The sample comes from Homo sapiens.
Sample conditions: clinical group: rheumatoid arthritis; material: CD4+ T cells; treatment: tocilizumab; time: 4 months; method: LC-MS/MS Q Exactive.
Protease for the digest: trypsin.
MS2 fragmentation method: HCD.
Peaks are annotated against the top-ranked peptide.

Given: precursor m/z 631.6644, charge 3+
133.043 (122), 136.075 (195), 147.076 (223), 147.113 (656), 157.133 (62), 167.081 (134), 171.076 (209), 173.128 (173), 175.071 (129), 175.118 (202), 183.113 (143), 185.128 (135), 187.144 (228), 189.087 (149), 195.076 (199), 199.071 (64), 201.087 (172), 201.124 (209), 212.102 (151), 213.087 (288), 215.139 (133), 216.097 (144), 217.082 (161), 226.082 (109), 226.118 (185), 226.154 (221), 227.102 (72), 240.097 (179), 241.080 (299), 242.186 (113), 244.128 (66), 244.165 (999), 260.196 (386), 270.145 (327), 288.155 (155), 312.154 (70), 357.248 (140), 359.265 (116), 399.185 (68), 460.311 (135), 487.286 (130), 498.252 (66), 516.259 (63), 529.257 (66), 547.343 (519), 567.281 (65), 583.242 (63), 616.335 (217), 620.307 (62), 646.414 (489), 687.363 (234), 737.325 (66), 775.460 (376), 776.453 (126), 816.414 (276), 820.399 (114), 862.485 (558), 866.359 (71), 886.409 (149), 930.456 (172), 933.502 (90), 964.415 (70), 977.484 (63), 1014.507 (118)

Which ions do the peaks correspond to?
147.113 [y1 +K]; 260.196 [y2 +L]; 359.265 [y3 +V]; 460.311 [y4 +T]; 547.343 [y5 +S]; 646.414 [y6 +V]; 775.460 [y7 +E]; 862.485 [y8 +S]; 175.071 [b2 +SS]; 288.155 [b3 +L]; 487.286 [b5 +KA]; 616.335 [b6 +E]; 687.363 [b7 +A]; 816.414 [b8 +E]; 930.456 [b9 +N]; 516.259 [b10 2+ +T]; 242.186 [y2-H2O]; 270.145 [b3-H2O]; 147.076 [a2]; 171.076 [int TS-H2O]; 173.128 [int SL-CO]; 183.113 [int SL-H2O]; 189.087 [int TS]; 199.071 [int SE-H2O]; 201.087 [int AE]; 201.124 [int SL]; 216.097 [int NT]; 217.082 [int SE]

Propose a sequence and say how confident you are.
1) SSLKAEAENTSEVSTVLK: 0.99

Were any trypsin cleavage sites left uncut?
The count is 1, after K4.